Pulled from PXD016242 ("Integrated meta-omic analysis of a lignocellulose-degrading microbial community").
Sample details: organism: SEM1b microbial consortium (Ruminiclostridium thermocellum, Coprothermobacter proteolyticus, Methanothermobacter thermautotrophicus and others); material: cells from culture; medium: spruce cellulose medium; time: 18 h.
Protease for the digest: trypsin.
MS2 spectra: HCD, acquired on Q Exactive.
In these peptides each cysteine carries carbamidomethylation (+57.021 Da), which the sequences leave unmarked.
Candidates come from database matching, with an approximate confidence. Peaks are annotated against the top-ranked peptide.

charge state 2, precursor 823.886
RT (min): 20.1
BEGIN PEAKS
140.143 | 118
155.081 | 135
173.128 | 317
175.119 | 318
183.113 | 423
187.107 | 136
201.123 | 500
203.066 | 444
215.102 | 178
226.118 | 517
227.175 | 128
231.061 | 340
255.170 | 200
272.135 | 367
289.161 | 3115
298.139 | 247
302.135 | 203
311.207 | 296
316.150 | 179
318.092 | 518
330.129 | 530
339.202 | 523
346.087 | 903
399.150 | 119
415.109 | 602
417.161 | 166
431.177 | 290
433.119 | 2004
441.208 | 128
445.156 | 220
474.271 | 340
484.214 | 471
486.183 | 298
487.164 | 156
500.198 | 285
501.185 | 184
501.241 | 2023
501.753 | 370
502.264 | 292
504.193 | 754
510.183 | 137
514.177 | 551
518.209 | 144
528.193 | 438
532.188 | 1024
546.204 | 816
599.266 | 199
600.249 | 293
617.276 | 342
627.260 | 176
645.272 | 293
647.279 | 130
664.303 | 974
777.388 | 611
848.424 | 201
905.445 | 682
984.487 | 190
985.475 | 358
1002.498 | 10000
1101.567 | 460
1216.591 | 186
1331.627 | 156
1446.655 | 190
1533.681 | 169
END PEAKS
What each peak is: 155.081 PG internal; 173.128 a2; 175.119 y1; 183.113 b2-H2O; 187.107 DV-CO internal; 201.123 b2; 203.066 SD internal; 215.102 DV internal; 226.118 PGA internal; 231.061 DD internal; 272.135 y2-NH3; 289.161 y2; 298.139 b3-H2O; 316.150 b3; 318.092 SDD internal; 330.129 DDV internal; 339.202 PGAL internal; 346.087 DDD internal; 431.177 b4; 433.119 SDDD internal; 445.156 DDDV internal; 484.214 y4-NH3; 501.241 y4; 501.753 y9++; 502.264 PGALY internal; 518.209 a5; 528.193 b5-H2O; 546.204 b5; 617.276 a6; 627.260 b6-H2O; 645.272 b6; 647.279 y5-NH3; 664.303 y5; 777.388 y6; 848.424 y7; 905.445 y8; 984.487 y9-H2O; 985.475 y9-NH3; 1002.498 y9; 1101.567 y10; 1216.591 y11; 1331.627 y12; 1446.655 y13; 1533.681 y14
Proposed peptides: {"ISDDDVPGALYPDNR": "secure, 99%"}
Molecular formula: C70H107N19O27
Calculated monoisotopic mass: 1645.7584 Da
Intensity explained: 84%
Backbone bonds with an ion: 13 of 14
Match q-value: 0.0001
Protein match: Extracellular solute-binding protein family 1 (Cst_c26520, L7VS50)
Residues: 236-250
Residues the ladder does not order: P12-D13